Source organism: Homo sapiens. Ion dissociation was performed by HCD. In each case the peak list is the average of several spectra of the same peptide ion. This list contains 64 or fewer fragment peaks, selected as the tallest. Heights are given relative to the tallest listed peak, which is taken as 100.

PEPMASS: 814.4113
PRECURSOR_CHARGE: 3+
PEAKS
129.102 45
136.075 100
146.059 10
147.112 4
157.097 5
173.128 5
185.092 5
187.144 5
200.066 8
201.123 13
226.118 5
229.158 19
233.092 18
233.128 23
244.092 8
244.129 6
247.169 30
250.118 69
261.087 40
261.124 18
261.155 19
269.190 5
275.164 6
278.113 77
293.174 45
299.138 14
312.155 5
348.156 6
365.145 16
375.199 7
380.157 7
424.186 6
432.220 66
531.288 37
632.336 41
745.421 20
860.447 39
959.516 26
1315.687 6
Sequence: YYNTIDDLKDQIVDLTVGNNK
Match confidence: probable, 95%
Runners-up: nothing close
PTMs: none
Formula: C107H169N27O38
Matched intensity: 69%
Bonds covered: 10 of 20
Source protein: Keratin, type I cytoskeletal 9 (KRT9, P35527)
Location: 204-224
Protein's organism: Homo sapiens
Explained peaks: 129.102 is y1-H2O+; 136.075 is immonium Y; 147.112 is y1+; 157.097 is VG internal; 173.128 is TV-CO internal; 201.123 is TV internal; 244.092 is DQ internal; 244.129 is y2-NH3+; 250.118 is YN-CO internal; 261.155 is y2+; 278.113 is YN internal; 299.138 is a2+; 375.199 is y3+; 432.220 is y4+; 531.288 is y5+; 632.336 is y6+; 745.421 is y7+; 860.447 is y8+; 959.516 is y9+; 1315.687 is y12+